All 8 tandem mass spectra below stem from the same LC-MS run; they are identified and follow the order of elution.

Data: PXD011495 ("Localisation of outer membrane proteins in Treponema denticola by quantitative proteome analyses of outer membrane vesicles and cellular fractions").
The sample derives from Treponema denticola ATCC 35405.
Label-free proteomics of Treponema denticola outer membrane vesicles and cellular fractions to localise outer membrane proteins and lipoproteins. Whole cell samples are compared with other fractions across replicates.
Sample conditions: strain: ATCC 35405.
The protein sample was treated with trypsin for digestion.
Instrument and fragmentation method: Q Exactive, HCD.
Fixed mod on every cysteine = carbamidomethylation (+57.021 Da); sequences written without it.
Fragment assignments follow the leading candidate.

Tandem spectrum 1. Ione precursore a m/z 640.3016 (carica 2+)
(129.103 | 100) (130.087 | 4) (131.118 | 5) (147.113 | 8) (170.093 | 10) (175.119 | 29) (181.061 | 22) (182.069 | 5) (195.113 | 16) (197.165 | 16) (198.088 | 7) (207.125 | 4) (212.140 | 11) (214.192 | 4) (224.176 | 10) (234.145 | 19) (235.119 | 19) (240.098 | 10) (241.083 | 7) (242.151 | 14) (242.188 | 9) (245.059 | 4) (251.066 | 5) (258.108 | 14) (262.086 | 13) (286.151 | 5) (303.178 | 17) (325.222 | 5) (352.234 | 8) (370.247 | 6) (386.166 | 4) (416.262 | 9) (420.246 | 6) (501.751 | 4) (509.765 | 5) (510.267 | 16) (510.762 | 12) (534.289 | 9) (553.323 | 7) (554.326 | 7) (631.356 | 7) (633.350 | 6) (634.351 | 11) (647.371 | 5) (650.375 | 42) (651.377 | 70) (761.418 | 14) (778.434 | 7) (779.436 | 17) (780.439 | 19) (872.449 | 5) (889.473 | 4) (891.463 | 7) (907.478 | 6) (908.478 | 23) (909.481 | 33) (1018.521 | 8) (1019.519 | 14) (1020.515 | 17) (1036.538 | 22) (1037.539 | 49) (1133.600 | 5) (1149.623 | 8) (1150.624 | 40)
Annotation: 147.113: y1 +K; 234.145: y2 +S; 420.246: y4 +SV; 534.289: y5 +N; 647.371: y6 +L; 761.418: y7 +N; 889.473: y8 +Q; 1018.521: y9 +E; 509.765: y9^2; 262.086: b2 +NM(ox); 129.103: y1-H2O; 130.087: y1-NH3; 872.449: y8-NH3; 198.088: b2-CH4SO; 245.059: b2-NH3
What it could be:
- NM(ox)EQNLNSVSK - 90%

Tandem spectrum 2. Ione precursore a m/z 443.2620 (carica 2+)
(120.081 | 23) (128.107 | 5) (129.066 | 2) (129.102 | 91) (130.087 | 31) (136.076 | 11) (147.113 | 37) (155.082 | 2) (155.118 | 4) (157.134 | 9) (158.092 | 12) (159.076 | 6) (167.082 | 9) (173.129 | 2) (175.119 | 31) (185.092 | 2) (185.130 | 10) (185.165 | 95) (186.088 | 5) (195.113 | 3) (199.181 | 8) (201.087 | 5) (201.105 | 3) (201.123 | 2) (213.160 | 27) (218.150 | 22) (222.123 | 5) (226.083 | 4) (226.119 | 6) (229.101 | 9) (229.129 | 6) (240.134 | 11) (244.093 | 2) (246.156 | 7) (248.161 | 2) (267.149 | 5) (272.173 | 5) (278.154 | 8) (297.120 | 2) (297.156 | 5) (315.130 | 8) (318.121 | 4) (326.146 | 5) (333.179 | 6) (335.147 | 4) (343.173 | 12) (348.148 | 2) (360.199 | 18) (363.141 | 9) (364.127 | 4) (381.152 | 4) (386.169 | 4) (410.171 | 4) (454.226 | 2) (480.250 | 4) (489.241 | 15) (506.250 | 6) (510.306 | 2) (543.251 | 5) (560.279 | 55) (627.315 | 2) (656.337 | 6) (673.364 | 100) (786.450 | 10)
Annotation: 175.119: y1 +R; 246.156: y2 +A; 360.199: y3 +N; 489.241: y4 +E; 560.279: y5 +A; 673.364: y6 +I; 786.450: y7 +I; 213.160: b2 +VI; 158.092: y1-NH3; 229.129: y2-NH3; 343.173: y3-NH3; 543.251: y5-NH3; 656.337: y6-NH3; 185.165: a2; 157.134: int(IA-CO); 185.130: int(IA); 186.088: int(NA); 201.087: int(AE); 226.083: int(EN-H2O); 244.093: int(EN); 297.120: int(AEN-H2O); 315.130: int(AEN); 386.169: int(AENA)
What it could be:
- VIIAENAR - 99%

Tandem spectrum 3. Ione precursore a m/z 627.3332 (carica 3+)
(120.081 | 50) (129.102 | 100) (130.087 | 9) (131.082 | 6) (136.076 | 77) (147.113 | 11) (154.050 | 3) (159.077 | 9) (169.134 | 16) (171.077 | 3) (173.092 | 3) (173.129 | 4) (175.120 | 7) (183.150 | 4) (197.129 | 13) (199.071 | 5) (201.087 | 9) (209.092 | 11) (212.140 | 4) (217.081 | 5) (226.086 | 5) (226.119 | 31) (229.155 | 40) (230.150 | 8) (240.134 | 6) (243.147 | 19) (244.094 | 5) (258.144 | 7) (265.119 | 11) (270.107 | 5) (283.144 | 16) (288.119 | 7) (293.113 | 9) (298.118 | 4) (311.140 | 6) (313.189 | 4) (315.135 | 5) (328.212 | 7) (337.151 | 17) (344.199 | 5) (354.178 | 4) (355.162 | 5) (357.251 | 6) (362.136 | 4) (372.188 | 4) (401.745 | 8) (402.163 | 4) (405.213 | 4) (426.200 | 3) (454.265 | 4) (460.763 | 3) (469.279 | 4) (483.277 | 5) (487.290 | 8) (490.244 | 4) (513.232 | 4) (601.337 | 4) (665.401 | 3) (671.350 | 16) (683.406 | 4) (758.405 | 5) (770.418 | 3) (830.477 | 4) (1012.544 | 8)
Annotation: 229.155: y2 +PI; 357.251: y3 +K; 758.405: y7; 230.150: b2 +TK; 487.290: b4 +KE; 683.406: b6 +PV; 830.477: b7 +F; 454.265: y4-NH3; 212.140: b2-H2O; 469.279: b4-H2O; 665.401: b6-H2O; 270.107: int(ESA-H2O); 288.119: int(ESA); 344.199: int(PVF); 354.178: int(ENK-H2O); 372.188: int(ENK); 402.163: int(SAEN); 120.081: Imm-F; 136.076: Imm-Y
What it could be:
- TKKEPVFYESAENKPI - 90%

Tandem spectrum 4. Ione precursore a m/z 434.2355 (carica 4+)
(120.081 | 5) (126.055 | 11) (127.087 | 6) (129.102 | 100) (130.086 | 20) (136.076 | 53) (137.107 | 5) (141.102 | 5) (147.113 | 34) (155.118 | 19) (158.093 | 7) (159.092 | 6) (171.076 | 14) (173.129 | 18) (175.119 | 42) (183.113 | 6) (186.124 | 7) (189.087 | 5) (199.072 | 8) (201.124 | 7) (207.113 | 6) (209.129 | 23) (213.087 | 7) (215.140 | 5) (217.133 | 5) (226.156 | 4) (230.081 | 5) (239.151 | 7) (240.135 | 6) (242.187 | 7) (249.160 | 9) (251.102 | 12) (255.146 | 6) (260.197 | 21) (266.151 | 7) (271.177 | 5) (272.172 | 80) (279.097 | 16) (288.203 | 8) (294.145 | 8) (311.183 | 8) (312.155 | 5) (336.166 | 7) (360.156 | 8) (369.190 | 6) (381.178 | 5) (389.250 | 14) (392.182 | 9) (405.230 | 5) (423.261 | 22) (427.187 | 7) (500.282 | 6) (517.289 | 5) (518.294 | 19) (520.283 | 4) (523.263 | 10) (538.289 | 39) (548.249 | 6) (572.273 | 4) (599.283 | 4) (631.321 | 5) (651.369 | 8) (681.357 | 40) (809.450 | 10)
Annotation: 175.119: y1 +R; 288.203: y2 +L; 389.250: y3 +T; 518.294: y4 +E; 681.357: y5 +Y; 809.450: y6 +K; 405.230: y6^2; 158.093: y1-NH3; 271.177: y2-NH3; 500.282: y4-H2O; 517.289: y8-H2O^2; 186.124: a2; 369.190: int(RPD); 136.076: Imm-Y
What it could be:
- NVRPDTELKYETLR - 90%

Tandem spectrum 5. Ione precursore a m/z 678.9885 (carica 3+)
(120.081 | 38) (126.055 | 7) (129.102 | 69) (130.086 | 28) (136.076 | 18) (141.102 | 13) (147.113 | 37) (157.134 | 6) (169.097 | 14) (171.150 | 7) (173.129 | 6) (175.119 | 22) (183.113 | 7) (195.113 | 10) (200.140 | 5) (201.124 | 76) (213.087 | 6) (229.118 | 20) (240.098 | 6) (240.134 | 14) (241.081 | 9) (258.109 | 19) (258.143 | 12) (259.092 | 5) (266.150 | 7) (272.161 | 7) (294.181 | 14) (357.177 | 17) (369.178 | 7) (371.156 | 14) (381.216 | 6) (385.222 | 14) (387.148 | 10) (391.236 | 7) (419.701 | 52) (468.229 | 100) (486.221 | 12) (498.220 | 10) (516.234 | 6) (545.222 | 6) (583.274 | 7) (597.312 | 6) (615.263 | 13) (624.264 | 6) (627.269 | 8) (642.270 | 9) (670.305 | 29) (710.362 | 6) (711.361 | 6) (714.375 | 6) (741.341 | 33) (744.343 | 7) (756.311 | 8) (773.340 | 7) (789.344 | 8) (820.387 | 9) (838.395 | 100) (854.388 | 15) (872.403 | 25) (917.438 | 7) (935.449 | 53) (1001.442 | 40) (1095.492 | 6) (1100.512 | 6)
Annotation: 147.113: y1 +K; 294.181: y2 +F; 381.216: y3 +S; 583.274: y5 +DS; 670.305: y6 +S; 741.341: y7 +A; 838.395: y8 +P; 419.701: y8^2; 935.449: y9 +P; 468.229: y9^2; 229.118: b2 +DI; 357.177: b3 +Q; 486.221: b4 +E; 615.263: b5 +E; 872.403: b7 +KE; 1001.442: b8 +E; 1100.512: b9 +V; 129.102: y1-H2O; 130.086: y1-NH3; 820.387: y8-H2O; 917.438: y9-H2O; 854.388: b7-H2O; 201.124: a2; 141.102: int(PA-CO); 169.097: int(PA); 195.113: int(PP); 240.098: int(QE-H2O); 240.134: int(EK-H2O); 241.081: int(EE-H2O); 258.109: int(QE); 258.143: int(EK); 259.092: int(EE); 266.150: int(PPA); 371.156: int(PASD); 516.234: int(EEKE); 545.222: int(PASDSS); 120.081: Imm-F
What it could be:
- DIQEEKEEVPPASDSSFK - 99%

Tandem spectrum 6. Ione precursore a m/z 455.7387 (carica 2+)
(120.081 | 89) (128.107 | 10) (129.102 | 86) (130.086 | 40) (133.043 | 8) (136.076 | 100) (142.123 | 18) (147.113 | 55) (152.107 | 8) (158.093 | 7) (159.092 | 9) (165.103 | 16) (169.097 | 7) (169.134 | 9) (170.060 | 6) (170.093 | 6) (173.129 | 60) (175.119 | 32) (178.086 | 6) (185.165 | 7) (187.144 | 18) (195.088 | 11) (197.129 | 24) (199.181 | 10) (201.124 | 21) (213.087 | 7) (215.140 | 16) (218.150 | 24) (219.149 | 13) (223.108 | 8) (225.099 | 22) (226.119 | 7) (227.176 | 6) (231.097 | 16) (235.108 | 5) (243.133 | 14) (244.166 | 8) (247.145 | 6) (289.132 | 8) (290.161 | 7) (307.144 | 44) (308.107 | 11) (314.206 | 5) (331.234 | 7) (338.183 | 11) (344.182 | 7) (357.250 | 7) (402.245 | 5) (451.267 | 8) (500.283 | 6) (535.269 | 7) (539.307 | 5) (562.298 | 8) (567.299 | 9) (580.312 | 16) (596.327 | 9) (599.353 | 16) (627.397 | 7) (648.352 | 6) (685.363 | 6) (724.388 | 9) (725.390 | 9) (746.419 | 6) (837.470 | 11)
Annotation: 147.113: y1 +K; 307.144: y2 +C; 567.299: y4 +IF; 215.140: b2 +LT; 344.182: b3 +E; 129.102: y1-H2O; 130.086: y1-NH3; 289.132: y2-H2O; 197.129: b2-H2O; 187.144: a2; 120.081: Imm-F; 133.043: Imm-C(cam)
What it could be:
- LTEIFCK - 90%
Likely also present: HSILELAK (2+, m/z 455.77): 218.150: y2; 225.099: b2; 331.234: y3; 338.183: b3; 451.267: b4; 580.312: b5

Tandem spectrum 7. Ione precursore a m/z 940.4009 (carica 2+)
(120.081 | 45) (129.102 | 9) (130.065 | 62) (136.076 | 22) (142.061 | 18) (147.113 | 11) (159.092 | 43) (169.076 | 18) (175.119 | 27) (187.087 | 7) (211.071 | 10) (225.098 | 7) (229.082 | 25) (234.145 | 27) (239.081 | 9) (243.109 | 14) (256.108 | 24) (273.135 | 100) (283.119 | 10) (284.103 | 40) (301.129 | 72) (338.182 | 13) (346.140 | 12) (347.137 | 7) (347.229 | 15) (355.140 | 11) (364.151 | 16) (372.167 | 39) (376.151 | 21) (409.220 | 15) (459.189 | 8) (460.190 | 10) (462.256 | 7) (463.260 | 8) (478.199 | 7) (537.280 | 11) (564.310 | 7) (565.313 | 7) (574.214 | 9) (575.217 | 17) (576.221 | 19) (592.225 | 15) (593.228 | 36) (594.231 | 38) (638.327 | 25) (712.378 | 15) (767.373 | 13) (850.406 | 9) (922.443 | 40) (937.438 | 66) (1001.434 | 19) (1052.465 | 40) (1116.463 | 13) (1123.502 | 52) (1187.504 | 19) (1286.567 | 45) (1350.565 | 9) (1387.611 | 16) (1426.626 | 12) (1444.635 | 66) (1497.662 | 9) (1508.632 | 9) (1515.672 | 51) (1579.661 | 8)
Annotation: 175.119: y1 +R; 338.182: y2 +Y; 409.220: y3 +A; 537.280: y4 +Q; 638.327: y5 +T; 767.373: y6 +E; 1001.434: y8 +SM(ox); 1116.463: y9 +D; 1187.504: y10 +A; 1350.565: y11 +Y; 1508.632: y13 +GT; 1579.661: y14 +A; 301.129: b2 +NW; 372.167: b3 +A; 850.406: y7-CH4SO; 937.438: y8-CH4SO; 1052.465: y9-CH4SO; 1123.502: y10-CH4SO; 1286.567: y11-CH4SO; 1387.611: y12-CH4SO; 1444.635: y13-CH4SO; 1515.672: y14-CH4SO; 283.119: b2-H2O; 284.103: b2-NH3; 355.140: b3-NH3; 273.135: a2; 136.076: Imm-Y; 159.092: Imm-W
What it could be:
- NWAGTYADSM(ox)ETQAYR - 99%

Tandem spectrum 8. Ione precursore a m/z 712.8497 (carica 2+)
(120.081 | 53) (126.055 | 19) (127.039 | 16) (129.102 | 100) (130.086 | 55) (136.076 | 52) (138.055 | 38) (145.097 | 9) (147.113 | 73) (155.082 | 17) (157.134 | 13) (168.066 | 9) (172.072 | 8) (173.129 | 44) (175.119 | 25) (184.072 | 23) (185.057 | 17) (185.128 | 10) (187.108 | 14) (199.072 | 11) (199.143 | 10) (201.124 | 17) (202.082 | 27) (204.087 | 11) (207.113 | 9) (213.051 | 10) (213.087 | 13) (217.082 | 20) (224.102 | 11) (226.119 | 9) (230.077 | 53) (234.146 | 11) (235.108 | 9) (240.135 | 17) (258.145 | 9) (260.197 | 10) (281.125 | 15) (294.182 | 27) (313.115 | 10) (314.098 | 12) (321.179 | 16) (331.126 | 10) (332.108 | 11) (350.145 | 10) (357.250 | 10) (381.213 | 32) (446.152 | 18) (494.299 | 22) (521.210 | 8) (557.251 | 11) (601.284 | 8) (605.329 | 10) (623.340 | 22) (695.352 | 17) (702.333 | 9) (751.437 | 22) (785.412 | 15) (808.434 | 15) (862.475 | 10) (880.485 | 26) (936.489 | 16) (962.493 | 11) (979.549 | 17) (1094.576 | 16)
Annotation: 147.113: y1 +K; 294.182: y2 +F; 381.213: y3 +S; 494.299: y4 +L; 623.340: y5 +E; 751.437: y6 +K; 880.485: y7 +E; 979.549: y8 +V; 1094.576: y9 +D; 230.077: b2 +ND; 331.126: b3 +T; 446.152: b4 +D; 129.102: y1-H2O; 130.086: y1-NH3; 605.329: y5-H2O; 862.475: y7-H2O; 213.051: b2-NH3; 313.115: b3-H2O; 314.098: b3-NH3; 202.082: a2; 173.129: int(LS-CO); 199.072: int(DT-H2O); 201.124: int(LS); 207.113: int(SF-CO); 217.082: int(DT); 235.108: int(SF); 240.135: int(EK-H2O); 258.145: int(EK); 332.108: int(DTD); 120.081: Imm-F
What it could be:
- NDTDVEKELSFK - 99%